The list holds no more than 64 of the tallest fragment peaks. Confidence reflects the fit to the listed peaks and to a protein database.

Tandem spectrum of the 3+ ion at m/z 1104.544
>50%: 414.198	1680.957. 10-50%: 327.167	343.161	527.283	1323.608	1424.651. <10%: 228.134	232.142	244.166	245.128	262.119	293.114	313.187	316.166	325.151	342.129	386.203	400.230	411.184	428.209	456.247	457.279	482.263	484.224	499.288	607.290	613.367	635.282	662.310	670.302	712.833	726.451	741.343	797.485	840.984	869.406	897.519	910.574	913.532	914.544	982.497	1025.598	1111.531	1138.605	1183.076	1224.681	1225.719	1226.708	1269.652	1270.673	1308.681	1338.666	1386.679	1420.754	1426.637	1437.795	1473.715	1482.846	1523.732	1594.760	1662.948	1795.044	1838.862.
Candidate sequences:
1. GFGFFQSKPATAFSPFAVTPDELGAAWHDGR | high, 90%
Molecular formula: C155H215N39O43 | Share of listed intensity explained: 25% | Bond coverage: 14 of 30 | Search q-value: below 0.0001 | Source protein: Fumarylacetoacetate hydrolase (MXAN_6349, Q1CYQ0) | Protein positions: 184-214 | Measured neutral mass: 3310.610 Da
Labelled peaks:
- y12, 1323.608
- y13, 1424.651
- y8, 869.406
- int(PFA), 316.166
- b14, 1473.715
- y2, 232.142
- y14, 1523.732
- y12 2+, 662.310
- y10, 1111.531
- y9, 982.497
- int(SKP), 313.187
- y13 2+, 712.833
- y6, 741.343
- b3, 262.119
- y17, 1838.862
- y15, 1594.760
- y5, 670.302
- y4, 484.224
- b13, 1386.679
- int(PDE), 342.129
Looks chimeric with: DVQAIPTGSISLDIALGVGGVPK (2+), giving y2 244.166, b3 343.161, b4 414.198, y5 457.279, b5 527.283, y7 613.367, y8 726.451, y9 797.485, y10 910.574, y11 1025.598, y13 1225.719, y16 1482.846, y18 1680.957

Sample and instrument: The specimen is from Myxococcus xanthus DK 1622. The sample: strain: DK1622 derivative. Digestion was done with trypsin. Spectra were acquired on Q Exactive.